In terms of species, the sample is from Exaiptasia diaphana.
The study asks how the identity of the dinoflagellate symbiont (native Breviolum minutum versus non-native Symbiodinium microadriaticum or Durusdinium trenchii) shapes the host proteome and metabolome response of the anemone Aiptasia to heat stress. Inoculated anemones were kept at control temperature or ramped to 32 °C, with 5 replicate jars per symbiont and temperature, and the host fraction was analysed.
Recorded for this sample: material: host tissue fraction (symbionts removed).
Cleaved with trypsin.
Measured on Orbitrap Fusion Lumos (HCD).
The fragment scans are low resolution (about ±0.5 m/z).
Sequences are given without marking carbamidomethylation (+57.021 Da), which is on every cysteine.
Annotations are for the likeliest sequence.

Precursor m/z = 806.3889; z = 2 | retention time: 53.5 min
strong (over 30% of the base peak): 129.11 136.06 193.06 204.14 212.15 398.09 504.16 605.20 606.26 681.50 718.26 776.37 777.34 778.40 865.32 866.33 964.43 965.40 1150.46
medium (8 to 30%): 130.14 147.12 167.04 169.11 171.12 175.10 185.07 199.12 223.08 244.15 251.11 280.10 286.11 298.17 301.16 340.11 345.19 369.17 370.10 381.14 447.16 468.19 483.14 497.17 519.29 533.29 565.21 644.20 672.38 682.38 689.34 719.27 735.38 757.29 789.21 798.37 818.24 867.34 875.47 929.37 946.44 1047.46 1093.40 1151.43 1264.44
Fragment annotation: 147.12 (y1); 204.14 (y2); 447.16 (y5); 504.16 (y6); 605.20 (y7); 718.26 (y8); 865.32 (y9); 964.43 (y10); 1093.40 (y11); 1150.46 (y12); 1264.44 (y13); 681.50 (y14(2+)); 251.11 (b2); 519.29 (b5); 129.11 (y1-H2O); 301.16 (y3-H2O); 946.44 (y10-H2O); 223.08 (a2); 606.26 (y7 iso1); 866.33 (y9 iso1); 965.40 (y10 iso1); 1151.43 (y12 iso1)
Peptide candidates:
#1 YSPNGEVFITGGADGK	99%
Modified residues: none; Precursor mass error: +3.5 ppm; Matched intensity: 43%; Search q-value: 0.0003; Measured neutral mass: 1610.763 Da